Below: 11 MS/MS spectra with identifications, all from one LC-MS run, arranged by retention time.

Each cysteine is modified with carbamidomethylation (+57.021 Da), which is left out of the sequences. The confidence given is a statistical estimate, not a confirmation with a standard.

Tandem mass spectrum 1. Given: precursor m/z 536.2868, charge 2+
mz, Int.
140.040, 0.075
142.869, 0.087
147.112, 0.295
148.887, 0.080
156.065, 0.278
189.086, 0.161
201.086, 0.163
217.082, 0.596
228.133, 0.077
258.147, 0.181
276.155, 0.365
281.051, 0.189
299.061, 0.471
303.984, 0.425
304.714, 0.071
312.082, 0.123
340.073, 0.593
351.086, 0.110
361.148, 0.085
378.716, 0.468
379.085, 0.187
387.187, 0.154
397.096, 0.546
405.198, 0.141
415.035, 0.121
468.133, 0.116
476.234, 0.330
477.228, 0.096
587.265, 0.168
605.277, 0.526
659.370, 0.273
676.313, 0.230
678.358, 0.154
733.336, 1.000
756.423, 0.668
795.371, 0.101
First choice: SEVPPSTQVK
Match confidence: 0.90
Order not shown by the fragments: S1-E2, P5-V9
Annotation: y1+ 147.11 | a2+ 189.09 | b2+ 217.08 | y7++ 378.72 | y6+ 659.37 | y7+ 756.42

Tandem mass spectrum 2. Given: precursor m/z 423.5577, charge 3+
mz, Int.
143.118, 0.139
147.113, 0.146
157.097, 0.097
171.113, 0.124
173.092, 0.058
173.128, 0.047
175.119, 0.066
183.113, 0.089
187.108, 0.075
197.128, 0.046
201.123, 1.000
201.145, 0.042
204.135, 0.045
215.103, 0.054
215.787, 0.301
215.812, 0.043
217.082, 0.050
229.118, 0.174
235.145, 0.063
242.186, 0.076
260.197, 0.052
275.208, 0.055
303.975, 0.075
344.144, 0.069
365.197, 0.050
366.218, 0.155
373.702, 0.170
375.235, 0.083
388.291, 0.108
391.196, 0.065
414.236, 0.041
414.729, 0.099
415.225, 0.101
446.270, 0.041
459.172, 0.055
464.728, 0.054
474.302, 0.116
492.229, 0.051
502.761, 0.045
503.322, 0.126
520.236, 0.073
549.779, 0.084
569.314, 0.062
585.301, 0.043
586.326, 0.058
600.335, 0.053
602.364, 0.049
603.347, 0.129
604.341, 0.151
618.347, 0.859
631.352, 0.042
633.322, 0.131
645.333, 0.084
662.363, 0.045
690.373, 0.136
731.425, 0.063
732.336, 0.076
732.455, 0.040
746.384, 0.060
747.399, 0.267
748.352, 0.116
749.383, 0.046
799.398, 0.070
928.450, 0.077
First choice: VAAVETEHGSIR
Match confidence: 0.90
Source protein: Sarcosine dehydrogenase (SARDH, E1BB28)
Order not shown by the fragments: A3-V4, T6-E7, H8-G9, S10-I11
Annotation: a2+ 143.12 | b2+ 171.11 | y1+ 175.12 | y3+ 375.24 | y7-H2O++ 391.20 | y4-NH3+ 415.23 | y8++ 464.73 | y10++ 549.78 | y5+ 569.31 | y11++ 585.30 | y7+ 799.40 | y8+ 928.45

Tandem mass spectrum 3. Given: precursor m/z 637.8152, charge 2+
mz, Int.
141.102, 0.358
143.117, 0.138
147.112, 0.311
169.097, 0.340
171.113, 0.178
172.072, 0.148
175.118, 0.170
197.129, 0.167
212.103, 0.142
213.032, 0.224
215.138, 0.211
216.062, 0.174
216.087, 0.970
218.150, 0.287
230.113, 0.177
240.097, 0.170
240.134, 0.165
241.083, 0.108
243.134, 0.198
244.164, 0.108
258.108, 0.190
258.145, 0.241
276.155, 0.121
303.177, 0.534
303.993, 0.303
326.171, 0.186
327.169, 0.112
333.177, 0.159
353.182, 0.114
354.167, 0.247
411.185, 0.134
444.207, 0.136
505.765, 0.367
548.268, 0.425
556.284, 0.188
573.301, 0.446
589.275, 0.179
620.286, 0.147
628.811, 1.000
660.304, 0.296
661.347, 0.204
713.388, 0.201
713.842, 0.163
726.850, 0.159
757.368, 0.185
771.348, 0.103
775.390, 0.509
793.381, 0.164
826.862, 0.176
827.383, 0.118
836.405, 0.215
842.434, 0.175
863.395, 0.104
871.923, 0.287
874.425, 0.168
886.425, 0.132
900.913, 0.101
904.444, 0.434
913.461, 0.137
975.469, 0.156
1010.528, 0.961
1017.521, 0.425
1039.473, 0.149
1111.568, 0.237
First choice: QEIENLSQDAK
Match confidence: 0.99
Source protein: Early endosome antigen 1 (EEA1, A0AAA9T7M1)
Order not shown by the fragments: Q1-E2, S7-Q8
Annotation: y1+ 147.11 | y2+ 218.15 | a2+ 230.11 | b2-H2O+ 240.10 | b2-NH3+ 241.08 | b2+ 258.11 | y3+ 333.18 | b3-H2O+ 353.18 | b3-NH3+ 354.17 | y4-NH3+ 444.21 | y5+ 548.27 | p-H2O++ 628.81 | y6+ 661.35 | y7+ 775.39 | y8-H2O+ 886.43 | y8+ 904.44 | y9+ 1017.52 | b9-H2O+ 1039.47

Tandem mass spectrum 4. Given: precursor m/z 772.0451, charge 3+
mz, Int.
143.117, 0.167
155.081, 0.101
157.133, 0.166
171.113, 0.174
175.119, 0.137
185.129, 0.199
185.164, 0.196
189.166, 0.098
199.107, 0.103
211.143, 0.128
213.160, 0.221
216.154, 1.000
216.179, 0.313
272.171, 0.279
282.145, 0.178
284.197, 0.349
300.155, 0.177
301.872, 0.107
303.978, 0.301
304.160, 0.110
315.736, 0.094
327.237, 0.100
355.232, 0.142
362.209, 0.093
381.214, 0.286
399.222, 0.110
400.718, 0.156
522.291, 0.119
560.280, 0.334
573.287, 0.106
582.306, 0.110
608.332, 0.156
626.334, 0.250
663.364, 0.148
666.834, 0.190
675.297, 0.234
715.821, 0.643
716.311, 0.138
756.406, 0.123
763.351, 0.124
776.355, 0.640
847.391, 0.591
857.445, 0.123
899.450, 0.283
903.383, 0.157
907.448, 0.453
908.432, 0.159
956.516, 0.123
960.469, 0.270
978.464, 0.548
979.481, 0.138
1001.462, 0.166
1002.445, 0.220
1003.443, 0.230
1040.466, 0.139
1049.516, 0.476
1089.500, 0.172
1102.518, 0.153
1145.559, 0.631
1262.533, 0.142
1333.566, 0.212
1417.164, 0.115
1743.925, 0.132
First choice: VLSQPTPSSAGEAELATDQQER
Match confidence: 0.90
Source protein: Hsp70-binding protein 1 (HSPBP1, Q2KJ77)
Order not shown by the fragments: V1-L2, S3-A13
Annotation: y1+ 175.12 | a2+ 185.16 | b2+ 213.16 | y2+ 304.16 | y4+ 560.28 | b6-H2O+ 608.33 | y5+ 675.30 | y6+ 776.36 | y7+ 847.39 | y8+ 960.47 | y9+ 1089.50

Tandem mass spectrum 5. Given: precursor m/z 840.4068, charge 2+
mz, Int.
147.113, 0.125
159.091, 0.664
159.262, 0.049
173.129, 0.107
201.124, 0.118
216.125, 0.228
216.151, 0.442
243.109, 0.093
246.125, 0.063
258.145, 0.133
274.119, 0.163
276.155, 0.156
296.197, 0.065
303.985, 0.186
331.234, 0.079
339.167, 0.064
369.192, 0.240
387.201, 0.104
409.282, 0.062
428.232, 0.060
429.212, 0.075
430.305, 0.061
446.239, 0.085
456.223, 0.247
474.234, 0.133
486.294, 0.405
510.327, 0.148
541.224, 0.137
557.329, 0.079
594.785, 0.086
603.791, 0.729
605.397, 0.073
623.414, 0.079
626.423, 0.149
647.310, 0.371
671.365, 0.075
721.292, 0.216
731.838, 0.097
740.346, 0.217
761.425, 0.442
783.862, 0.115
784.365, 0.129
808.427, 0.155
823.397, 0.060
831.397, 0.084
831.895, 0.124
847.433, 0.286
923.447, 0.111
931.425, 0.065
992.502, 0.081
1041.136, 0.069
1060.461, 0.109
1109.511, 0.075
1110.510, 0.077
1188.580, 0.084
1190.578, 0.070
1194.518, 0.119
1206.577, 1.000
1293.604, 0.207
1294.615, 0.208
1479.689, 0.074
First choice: LSWSPADDHNAPIEK
Match confidence: 0.99
Source protein: Neural cell adhesion molecule L1 (L1CAM, A0A3Q1MLS9)
Order not shown by the fragments: A6-D8, P12-I13
Annotation: y1+ 147.11 | immonium W 159.09 | a2+ 173.13 | b2+ 201.12 | int(SW-CO) 246.13 | y2-H2O+ 258.15 | int(SW) 274.12 | y2+ 276.16 | b3-H2O+ 369.19 | b3+ 387.20 | a4+ 446.24 | b4-H2O+ 456.22 | b4+ 474.23 | y4+ 486.29 | y5+ 557.33 | y11-H2O++ 594.79 | y11++ 603.79 | y12++ 647.31 | y6+ 671.37 | y13-NH3++ 731.84 | y13++ 740.35 | y14++ 783.86 | y14++ isotope 784.37 | y7+ 808.43 | p-H2O++ 831.40 | p-NH3++ 831.90 | y10+ 1109.51 | y10+ isotope 1110.51 | b11+ 1194.52 | y11+ 1206.58 | y12+ 1293.60 | y12+ isotope 1294.62 | y13+ 1479.69

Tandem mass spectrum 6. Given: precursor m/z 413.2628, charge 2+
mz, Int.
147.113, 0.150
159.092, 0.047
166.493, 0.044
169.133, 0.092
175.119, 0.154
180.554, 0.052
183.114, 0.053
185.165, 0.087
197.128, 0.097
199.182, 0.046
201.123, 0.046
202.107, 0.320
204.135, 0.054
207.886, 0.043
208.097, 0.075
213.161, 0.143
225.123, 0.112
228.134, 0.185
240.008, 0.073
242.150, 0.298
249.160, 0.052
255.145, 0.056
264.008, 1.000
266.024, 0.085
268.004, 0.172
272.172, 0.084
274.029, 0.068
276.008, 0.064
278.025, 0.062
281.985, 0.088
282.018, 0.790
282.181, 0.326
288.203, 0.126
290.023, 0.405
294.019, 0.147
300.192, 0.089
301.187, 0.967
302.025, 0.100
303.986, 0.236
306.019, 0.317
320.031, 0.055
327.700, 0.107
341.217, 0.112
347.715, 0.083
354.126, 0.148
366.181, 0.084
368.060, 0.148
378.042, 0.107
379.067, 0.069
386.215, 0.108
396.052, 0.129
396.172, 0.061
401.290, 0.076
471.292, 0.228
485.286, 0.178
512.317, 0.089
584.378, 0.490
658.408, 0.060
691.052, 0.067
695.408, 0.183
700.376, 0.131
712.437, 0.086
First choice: IQLGLPGK
Match confidence: 0.99
Source protein: Solute carrier family 7 member 14 (SLC7A14, A0JNI9)
Order not shown by the fragments: G4-L5
Annotation: y1+ 147.11 | y2+ 204.14 | b2-NH3+ 225.12 | b2+ 242.15 | y3+ 301.19 | y5+ 471.29 | y6+ 584.38 | y7-NH3+ 695.41 | y7+ 712.44
Likely interfering peptide: LNIPVSQVNPR (3+, m/z 412.91): y1+ 175.12 | b2+ 228.13 | y2+ 272.17 | b3+ 341.22 | y3+ 386.22 | y4+ 485.29 | y6+ 700.38

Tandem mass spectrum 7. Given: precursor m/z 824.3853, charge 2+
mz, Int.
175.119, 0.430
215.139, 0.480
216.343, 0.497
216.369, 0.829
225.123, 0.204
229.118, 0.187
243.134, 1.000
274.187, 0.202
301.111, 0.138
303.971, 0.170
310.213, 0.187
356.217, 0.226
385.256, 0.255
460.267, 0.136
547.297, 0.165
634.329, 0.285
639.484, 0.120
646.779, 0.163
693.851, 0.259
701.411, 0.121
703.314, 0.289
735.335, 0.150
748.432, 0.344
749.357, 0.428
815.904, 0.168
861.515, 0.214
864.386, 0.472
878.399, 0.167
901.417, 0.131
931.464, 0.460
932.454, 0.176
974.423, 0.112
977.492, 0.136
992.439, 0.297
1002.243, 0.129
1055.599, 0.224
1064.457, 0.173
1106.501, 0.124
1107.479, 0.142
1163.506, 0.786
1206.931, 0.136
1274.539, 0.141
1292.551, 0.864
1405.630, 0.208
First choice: ELIEGNQDDSSWVR
Match confidence: 0.99
Source protein: Dystonin (DST, A0AAA9SCC2)
Order not shown by the fragments: E1-L2, G5-N6
Annotation: y1+ 175.12 | a2+ 215.14 | b2-H2O+ 225.12 | b2+ 243.13 | y2+ 274.19 | int(EGN) 301.11 | b3+ 356.22 | y3+ 460.27 | y4+ 547.30 | y5+ 634.33 | y11++ 646.78 | y12++ 703.31 | y6+ 749.36 | y7+ 864.39 | y8-H2O+ 974.42 | y8+ 992.44 | y10+ 1163.51 | y11-H2O+ 1274.54 | y11+ 1292.55 | y12+ 1405.63
Likely interfering peptide: YVDSEGHLYTVPIR (2+, m/z 824.92): y3+ 385.26 | y6+ 748.43 | y7+ 861.52 | y9+ 1055.60

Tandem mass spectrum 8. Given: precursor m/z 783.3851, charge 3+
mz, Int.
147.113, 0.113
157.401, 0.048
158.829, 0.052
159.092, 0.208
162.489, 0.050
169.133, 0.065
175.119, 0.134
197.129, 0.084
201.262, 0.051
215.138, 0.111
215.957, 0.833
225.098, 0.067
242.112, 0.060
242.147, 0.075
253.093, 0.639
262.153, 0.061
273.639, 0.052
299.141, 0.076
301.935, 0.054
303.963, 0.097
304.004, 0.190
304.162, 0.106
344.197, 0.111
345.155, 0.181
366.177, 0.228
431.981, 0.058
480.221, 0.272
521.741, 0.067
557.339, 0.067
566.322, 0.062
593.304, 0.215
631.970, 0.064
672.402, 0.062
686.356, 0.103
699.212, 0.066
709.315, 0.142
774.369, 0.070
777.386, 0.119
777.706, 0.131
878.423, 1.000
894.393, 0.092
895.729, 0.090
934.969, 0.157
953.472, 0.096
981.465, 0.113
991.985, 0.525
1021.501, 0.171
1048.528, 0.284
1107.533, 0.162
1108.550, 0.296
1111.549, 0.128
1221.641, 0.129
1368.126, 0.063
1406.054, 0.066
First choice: DHINLPGFSGENPLRGPNEER
Match confidence: 0.90
Order not shown by the fragments: D1-H2, P6-E19
Annotation: y1+ 175.12 | a2+ 225.10 | b2+ 253.09 | y2+ 304.16 | b3+ 366.18 | b4+ 480.22 | b5+ 593.30 | p-H2O+++ 777.39 | p-NH3+++ 777.71 | y16++ 878.42 | y17++ 934.97 | y8-NH3+ 953.47 | y18++ 991.99 | y19++ 1048.53 | y20-NH3++ 1108.55

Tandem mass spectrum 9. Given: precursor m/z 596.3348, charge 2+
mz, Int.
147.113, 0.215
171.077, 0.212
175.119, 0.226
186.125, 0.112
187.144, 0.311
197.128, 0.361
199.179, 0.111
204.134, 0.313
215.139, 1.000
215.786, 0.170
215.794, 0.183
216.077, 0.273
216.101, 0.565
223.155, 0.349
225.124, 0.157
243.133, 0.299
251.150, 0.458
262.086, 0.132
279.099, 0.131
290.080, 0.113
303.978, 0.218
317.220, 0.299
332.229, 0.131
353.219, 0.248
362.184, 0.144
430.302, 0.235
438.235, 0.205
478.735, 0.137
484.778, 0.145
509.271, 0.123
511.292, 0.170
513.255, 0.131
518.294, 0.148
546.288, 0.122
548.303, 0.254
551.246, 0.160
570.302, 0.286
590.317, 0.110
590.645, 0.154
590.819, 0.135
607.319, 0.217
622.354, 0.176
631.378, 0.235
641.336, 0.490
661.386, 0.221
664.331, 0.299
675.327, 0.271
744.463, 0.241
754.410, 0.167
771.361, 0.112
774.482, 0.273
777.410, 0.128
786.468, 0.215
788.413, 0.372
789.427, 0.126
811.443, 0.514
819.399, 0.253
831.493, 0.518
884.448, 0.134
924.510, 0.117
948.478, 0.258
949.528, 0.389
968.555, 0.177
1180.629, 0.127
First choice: EIYDQIILGK
Match confidence: 0.99
Source protein: long-chain-fatty-acid--CoA ligase (SLC27A6, A0AAA9SII8)
Order not shown by the fragments: E1-I2, D4-I6
Annotation: y1+ 147.11 | y2-H2O+ 186.13 | y2+ 204.13 | a2+ 215.14 | b2-H2O+ 225.12 | b2+ 243.13 | y3+ 317.22 | y4+ 430.30 | y7+ 786.47 | y8+ 949.53
Likely interfering peptide: HLEINPDHSIIETLR (3+, m/z 596.32): y1+ 175.12 | b2+ 251.15 | y4+ 518.29 | b5+ 607.32 | y5+ 631.38 | y6+ 744.46 | b7+ 819.40 | y7+ 831.49 | y8+ 968.56 | y10+ 1180.63

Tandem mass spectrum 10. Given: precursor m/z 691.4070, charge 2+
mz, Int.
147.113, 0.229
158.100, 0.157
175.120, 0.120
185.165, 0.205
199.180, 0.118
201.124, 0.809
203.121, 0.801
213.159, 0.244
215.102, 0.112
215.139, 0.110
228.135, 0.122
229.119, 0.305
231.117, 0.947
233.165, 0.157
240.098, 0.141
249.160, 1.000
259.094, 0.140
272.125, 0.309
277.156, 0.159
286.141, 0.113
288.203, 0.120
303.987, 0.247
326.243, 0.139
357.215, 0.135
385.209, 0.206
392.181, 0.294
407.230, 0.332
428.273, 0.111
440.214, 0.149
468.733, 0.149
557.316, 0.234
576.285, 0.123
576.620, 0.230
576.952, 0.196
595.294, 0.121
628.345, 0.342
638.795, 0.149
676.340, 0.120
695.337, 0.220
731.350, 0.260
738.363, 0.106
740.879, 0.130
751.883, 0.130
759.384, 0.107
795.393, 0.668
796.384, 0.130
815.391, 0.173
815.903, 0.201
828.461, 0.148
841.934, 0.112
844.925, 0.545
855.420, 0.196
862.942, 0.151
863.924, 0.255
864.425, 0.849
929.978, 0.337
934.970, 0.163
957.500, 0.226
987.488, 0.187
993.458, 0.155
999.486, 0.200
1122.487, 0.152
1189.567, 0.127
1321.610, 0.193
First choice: LVLVESIPQDLR
Match confidence: 0.90
Source protein: spleen exonuclease (PLD4, A0AAA9RYQ6)
Order not shown by the fragments: L1-V2, S6-I7, P8-D10
Annotation: y1+ 175.12 | a2+ 185.17 | b2+ 213.16 | y2+ 288.20 | b3+ 326.24 | y5+ 628.35 | y7+ 828.46 | y8+ 957.50

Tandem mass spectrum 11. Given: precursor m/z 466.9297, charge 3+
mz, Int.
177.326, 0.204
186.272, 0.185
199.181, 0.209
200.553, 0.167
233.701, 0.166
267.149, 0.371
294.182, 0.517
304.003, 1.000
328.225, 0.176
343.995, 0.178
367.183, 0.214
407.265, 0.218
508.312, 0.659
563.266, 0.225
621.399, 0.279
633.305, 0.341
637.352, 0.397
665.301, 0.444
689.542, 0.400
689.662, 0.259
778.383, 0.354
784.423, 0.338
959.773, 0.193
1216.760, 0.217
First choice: ANHLDNIITIFK
Match confidence: 0.90
Source protein: type I protein arginine methyltransferase (PRMT8, F1MEB9)
Order not shown by the fragments: A1-N6, F11-K12
Annotation: y2+ 294.18 | int(IIT) 328.23 | y3+ 407.27 | y4+ 508.31 | y5+ 621.40 | b6+ 665.30 | b7+ 778.38

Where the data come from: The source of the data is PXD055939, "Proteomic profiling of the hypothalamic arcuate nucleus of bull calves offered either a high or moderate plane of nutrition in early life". Source species: Bos taurus. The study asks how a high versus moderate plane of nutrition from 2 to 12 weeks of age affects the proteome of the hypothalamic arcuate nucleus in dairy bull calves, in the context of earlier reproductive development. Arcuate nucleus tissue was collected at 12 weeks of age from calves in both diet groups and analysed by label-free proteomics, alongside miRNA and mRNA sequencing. The sample: material: hypothalamic arcuate nucleus. The proteins were cleaved with trypsin. The fragmentation method was HCD, and the measurements were made on Q Exactive HF.